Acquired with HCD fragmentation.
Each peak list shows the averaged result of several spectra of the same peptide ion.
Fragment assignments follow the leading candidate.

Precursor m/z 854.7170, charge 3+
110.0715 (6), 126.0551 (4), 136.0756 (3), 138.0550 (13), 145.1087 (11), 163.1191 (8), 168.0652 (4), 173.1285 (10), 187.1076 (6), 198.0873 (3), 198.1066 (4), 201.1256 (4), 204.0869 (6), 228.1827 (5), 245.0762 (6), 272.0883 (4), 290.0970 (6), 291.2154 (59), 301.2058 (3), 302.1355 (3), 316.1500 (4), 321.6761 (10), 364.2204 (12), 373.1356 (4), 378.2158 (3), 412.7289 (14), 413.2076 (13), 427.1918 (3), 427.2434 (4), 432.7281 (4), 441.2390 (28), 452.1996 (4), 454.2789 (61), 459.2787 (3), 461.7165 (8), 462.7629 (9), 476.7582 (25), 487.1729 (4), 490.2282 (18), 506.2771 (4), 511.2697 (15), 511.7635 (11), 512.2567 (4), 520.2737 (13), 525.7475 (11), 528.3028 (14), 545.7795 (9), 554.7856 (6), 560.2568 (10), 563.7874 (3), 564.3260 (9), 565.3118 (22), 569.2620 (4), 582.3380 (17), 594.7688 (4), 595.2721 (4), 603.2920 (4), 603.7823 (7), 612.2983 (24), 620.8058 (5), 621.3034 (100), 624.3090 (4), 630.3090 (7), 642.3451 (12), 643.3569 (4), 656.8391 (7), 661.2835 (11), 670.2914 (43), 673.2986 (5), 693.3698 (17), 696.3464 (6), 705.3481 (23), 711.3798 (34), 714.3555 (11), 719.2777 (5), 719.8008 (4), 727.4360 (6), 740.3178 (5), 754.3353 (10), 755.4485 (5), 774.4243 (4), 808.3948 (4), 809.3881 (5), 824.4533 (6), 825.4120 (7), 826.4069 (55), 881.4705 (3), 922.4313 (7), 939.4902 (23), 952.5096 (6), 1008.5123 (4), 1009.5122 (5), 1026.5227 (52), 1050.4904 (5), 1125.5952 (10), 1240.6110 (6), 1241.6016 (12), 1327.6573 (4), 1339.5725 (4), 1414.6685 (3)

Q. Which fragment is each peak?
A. 291.2154 y1 +K[iTRAQ4plex], 454.2789 y2 +Y, 582.3380 y3 +Q, 711.3798 y4 +E, 826.4069 y5 +D, 939.4902 y6 +L, 1026.5227 y7 +S, 1125.5952 y8 +V, 1240.6110 y9 +D, 620.8058 y9++, 1327.6573 y10 +S, 1414.6685 y11 +S, 301.2058 b1 +[iTRAQ4plex]-R, 459.2787 b3 +TG, 740.3178 b5 +S[Phospho]N, 719.2777 b12++, 564.3260 y3-H2O, 565.3118 y3-NH3, 693.3698 y4-H2O, 808.3948 y5-H2O, 809.3881 y5-NH3, 1008.5123 y7-H2O, 1009.5122 y7-NH3, 554.7856 y8-NH3++, 612.2983 y9-NH3++, 528.3028 b4-H3PO4, 642.3451 b5-H3PO4, 321.6761 b5-H3PO4++, 378.2158 b6-H3PO4++, 922.4313 b7-H3PO4, 461.7165 b7-H3PO4++, 490.2282 b8-H3PO4++, 1050.4904 b9-H3PO4, 525.7475 b9-H3PO4++, 569.2620 b10-H3PO4++, 1339.5725 b12-H3PO4, 670.2914 b12-H3PO4++, 173.1285 SL-CO internal, 187.1076 VS internal, 201.1256 SL internal, 245.0762 DE internal, 272.0883 SSD-H2O internal, 290.0970 SSD internal, 302.1355 SDV internal, 316.1500 SLD internal, 373.1356 DEQ internal, 136.0756 imm Y, 145.1087 whole tag, 643.3569 b5-H3PO4 isotope

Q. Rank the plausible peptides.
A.
#1 [iTRAQ4plex]-RTGS[Phospho]NIS[Phospho]GASSDVSLDEQYK[iTRAQ4plex], probability 0.90
#2 [iTRAQ4plex]-RT[Phospho]GSNIS[Phospho]GASSDVSLDEQYK[iTRAQ4plex], probability 0.10
The site of the modification is ambiguous.

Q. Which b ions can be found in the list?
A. b1, b3, b5 and b12.

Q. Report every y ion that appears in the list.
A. y1, y2, y3, y4, y5, y6, y7, y8, y9, y10 and y11.